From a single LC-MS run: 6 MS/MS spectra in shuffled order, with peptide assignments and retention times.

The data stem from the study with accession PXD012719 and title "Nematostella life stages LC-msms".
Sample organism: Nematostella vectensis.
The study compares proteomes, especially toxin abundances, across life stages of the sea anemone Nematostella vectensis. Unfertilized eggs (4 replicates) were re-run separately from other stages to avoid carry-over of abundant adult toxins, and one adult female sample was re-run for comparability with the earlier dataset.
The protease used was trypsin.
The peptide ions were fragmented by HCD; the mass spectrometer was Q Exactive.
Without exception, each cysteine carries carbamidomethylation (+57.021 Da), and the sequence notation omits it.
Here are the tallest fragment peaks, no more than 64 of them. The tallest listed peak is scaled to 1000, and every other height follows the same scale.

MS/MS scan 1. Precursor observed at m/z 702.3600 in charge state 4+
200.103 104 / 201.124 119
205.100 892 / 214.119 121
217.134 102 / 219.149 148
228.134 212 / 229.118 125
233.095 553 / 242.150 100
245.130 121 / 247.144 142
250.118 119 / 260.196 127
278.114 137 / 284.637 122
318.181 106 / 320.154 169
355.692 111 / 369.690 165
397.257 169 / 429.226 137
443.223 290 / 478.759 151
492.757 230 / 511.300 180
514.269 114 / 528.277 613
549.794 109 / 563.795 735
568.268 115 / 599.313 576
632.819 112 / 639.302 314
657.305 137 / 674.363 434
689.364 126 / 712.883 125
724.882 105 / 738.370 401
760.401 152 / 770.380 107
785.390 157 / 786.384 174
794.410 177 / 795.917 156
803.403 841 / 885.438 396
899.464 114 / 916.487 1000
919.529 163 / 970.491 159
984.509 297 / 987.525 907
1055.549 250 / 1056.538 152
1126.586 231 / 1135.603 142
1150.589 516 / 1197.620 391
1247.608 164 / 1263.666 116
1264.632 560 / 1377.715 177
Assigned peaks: 260.196: y2 +LK | 397.257: y3 +H | 511.300: y4 +N | 674.363: y5 +Y | 803.403: y6 +E | 916.487: y7 +I | 987.525: y8 +A | 1150.589: y9 +Y | 1264.632: y10 +N | 632.819: y10++ | 1377.715: y11 +L | 689.364: y11++ | 724.882: y12++ +A | 760.401: y13++ +A | 795.917: y14++ +A | 233.095: b2 +MT | 785.390: y6-H2O | 786.384: y6-NH3 | 899.464: y7-NH3 | 970.491: y8-NH3 | 1247.608: y10-NH3 | 205.100: a2 | 214.119: internal AAA | 217.134: internal PF-CO | 219.149: internal VF-CO | 228.134: internal LN | 242.150: internal VAA | 245.130: internal PF | 247.144: internal VF | 250.118: internal NY-CO | 278.114: internal NY | 318.181: internal AVF | 568.268: internal PFWH | 639.302: internal PFWHA | 738.370: internal PFWHAV
Top candidate: MTPFWHAVFVAAALNYAIEYNHLK
Match probability: 99%
Retention time: 140.0 min

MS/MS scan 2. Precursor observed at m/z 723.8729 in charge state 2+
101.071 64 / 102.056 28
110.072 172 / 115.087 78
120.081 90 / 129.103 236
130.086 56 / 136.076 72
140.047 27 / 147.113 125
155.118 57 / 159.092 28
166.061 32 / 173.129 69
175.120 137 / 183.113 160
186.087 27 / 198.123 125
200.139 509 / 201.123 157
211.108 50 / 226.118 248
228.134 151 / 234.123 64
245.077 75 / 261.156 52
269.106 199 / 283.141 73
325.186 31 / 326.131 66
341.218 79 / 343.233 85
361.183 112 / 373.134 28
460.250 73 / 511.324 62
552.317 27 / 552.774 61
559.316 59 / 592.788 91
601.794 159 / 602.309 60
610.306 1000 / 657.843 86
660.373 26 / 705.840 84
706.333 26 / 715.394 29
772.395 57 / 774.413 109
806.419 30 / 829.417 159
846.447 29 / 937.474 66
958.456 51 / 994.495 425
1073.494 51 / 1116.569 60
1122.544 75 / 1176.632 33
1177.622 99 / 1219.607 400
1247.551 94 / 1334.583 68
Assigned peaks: 175.120: y1 +R | 361.183: y3 +GE | 460.250: y4 +V | 559.316: y5 +V | 660.373: y6 +T | 774.413: y7 +N | 937.474: y8 +Y | 994.495: y9 +G | 1122.544: y10 +Q | 1219.607: y11 +P | 610.306: y11++ | 228.134: b2 +NL | 325.186: b3 +P | 552.774: y10-H2O++ | 601.794: y11-NH3++ | 657.843: y12-H2O++ | 211.108: b2-NH3 | 200.139: a2 | 173.129: internal TV-CO | 183.113: internal TV-H2O | 186.087: internal QG | 198.123: internal PQ-CO | 201.123: internal TV | 226.118: internal PQ | 283.141: internal PQG | 101.071: immonium Q | 102.056: immonium E | 136.076: immonium Y
Top candidate: NLPQGYNTVVGER
Match probability: 99%
Retention time: 66.4 min

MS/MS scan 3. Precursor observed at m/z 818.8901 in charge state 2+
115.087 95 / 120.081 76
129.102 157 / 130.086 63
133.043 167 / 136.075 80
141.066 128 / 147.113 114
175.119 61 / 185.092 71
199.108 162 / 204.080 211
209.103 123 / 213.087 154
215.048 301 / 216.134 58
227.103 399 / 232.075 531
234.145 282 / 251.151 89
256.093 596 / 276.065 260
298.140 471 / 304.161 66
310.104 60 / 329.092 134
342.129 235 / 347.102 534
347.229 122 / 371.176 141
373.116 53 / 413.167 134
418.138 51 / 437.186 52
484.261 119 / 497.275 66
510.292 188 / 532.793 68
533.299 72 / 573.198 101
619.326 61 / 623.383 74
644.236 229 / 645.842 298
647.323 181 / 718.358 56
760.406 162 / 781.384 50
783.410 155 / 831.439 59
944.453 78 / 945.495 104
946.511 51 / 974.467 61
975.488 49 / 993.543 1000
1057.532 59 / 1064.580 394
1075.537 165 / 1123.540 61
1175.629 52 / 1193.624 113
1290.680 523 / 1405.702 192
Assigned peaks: 147.113: y1 +K | 234.145: y2 +S | 347.229: y3 +I | 510.292: y4 +Y | 623.383: y5 +L | 783.410: y6 +C | 993.543: y8 +PL | 497.275: y8++ | 1064.580: y9 +A | 532.793: y9++ | 1193.624: y10 +E | 1290.680: y11 +P | 645.842: y11++ | 1405.702: y12 +D | 232.075: b2 +AC | 347.102: b3 +D | 573.198: b5 +PE | 644.236: b6 +A | 129.102: y1-H2O | 130.086: y1-NH3 | 216.134: y2-H2O | 329.092: b3-H2O | 204.080: a2 | 185.092: internal DP-CO | 199.108: internal PE-CO | 213.087: internal DP | 227.103: internal PE | 276.065: internal CD | 298.140: internal PEA | 342.129: internal DPE | 371.176: internal PLC | 373.116: internal CDP | 413.167: internal DPEA | 437.186: internal CLY | 484.261: internal PLCL | 647.323: internal PLCLY | 760.406: internal PLCLYI | 133.043: immonium C(cam) | 136.075: immonium Y | 533.299: y9++ isotope
Top candidate: ACDPEAPLCLYISK
Match probability: 99%
Retention time: 95.4 min

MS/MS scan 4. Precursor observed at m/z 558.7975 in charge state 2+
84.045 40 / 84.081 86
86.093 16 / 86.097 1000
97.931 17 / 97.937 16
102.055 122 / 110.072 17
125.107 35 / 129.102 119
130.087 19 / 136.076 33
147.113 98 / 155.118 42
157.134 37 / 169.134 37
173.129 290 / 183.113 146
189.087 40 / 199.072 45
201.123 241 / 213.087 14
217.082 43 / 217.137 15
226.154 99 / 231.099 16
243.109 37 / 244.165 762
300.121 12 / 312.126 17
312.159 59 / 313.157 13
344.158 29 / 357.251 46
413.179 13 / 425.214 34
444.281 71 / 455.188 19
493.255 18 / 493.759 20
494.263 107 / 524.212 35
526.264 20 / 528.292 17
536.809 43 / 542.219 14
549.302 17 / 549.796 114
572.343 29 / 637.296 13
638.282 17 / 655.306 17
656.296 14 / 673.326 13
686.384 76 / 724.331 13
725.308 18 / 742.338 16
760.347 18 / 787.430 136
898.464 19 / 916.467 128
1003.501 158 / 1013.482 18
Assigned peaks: 147.113: y1 +K | 244.165: y2 +P | 357.251: y3 +I | 444.281: y4 +S | 572.343: y5 +Q | 686.384: y6 +N | 787.430: y7 +T | 916.467: y8 +E | 1003.501: y9 +S | 201.123: b2 +LS | 760.347: b7 | 129.102: y1-H2O | 130.087: y1-NH3 | 226.154: y2-H2O | 898.464: y8-H2O | 493.255: y9-H2O++ | 183.113: b2-H2O | 655.306: b6-H2O | 742.338: b7-H2O | 173.129: a2 | 549.796: parent-H2O++ | 189.087: internal SE-CO | 199.072: internal SE-H2O | 213.087: internal ET-H2O | 217.082: internal SE | 231.099: internal ET | 243.109: internal NQ | 344.158: internal TNQ | 84.045: immonium E-H2O | 84.081: immonium K-NH3 | 86.097: immonium L/I | 102.055: immonium E | 493.759: y9-H2O++ isotope
Top candidate: LSETNQSIPK
Match probability: 99%
Retention time: 49.3 min

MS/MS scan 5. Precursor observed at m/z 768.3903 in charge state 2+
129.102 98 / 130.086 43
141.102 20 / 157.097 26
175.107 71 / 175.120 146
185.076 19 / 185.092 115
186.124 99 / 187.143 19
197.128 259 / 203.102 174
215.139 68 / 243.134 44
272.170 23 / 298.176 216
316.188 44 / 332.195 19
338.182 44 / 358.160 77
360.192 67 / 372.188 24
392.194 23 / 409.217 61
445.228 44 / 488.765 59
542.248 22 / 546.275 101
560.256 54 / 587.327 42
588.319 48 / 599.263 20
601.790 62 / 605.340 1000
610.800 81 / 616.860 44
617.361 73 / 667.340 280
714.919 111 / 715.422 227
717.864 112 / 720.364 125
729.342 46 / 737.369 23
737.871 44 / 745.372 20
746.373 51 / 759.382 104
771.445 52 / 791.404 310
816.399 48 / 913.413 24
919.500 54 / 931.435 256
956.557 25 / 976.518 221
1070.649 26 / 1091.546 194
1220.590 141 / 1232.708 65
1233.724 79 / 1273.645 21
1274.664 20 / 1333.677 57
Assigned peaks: 175.120: y1 +R | 338.182: y2 +Y | 409.217: y3 +A | 605.340: y5 +PV | 720.364: y6 +D | 791.404: y7 +A | 919.500: y8 +K | 976.518: y9 +G | 488.765: y9++ | 1091.546: y10 +D | 546.275: y10++ | 1220.590: y11 +E | 610.800: y11++ | 1333.677: y12 +L | 667.340: y12++ | 717.864: y13++ +T | 203.102: b2 +TT | 316.188: b3 +L | 445.228: b4 +E | 560.256: b5 +D | 745.372: b7 +GK | 931.435: b9 +AD | 392.194: y3-NH3 | 588.319: y5-NH3 | 601.790: y11-H2O++ | 185.092: b2-H2O | 298.176: b3-H2O | 542.248: b5-H2O | 599.263: b6-H2O | 175.107: a2 | 759.382: parent-H2O++ | 186.124: internal GK | 187.143: internal TL-CO | 197.128: internal PV | 215.139: internal TL | 243.134: internal LE | 358.160: internal LED | 372.188: internal DGKA
Top candidate: TTLEDGKADPVAYR
Match probability: 99%
Retention time: 52.8 min

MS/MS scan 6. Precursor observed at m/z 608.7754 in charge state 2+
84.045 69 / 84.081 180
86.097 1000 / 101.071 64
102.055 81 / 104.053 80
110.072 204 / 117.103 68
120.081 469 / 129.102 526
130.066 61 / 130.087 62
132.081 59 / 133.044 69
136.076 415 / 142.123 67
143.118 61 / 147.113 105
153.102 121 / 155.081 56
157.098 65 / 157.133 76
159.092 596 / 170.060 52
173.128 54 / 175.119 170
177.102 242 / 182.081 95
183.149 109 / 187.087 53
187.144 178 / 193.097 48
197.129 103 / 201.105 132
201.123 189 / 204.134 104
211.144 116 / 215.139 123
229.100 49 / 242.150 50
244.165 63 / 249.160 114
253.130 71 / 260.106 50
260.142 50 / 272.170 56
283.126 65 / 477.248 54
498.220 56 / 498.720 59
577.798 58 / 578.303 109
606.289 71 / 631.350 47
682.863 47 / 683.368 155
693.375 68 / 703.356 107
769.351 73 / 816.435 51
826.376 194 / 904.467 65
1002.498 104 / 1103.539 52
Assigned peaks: 147.113: y1 +K | 204.134: y2 +G | 477.248: y4 +CI | 606.289: y5 +E | 769.351: y6 +Y | 826.376: y7 +G | 129.102: y1-H2O | 130.087: y1-NH3 | 498.220: y8-NH3++ | 187.087: b2-H2O | 177.102: a2 | 84.045: immonium E-H2O | 84.081: immonium K-NH3 | 86.097: immonium L/I | 102.055: immonium E | 120.081: immonium F | 133.044: immonium C(cam) | 136.076: immonium Y | 159.092: immonium W | 498.720: y8-NH3++ isotope
Top candidate: GFWGYECIGK
Match probability: 99%
Retention time: 90.0 min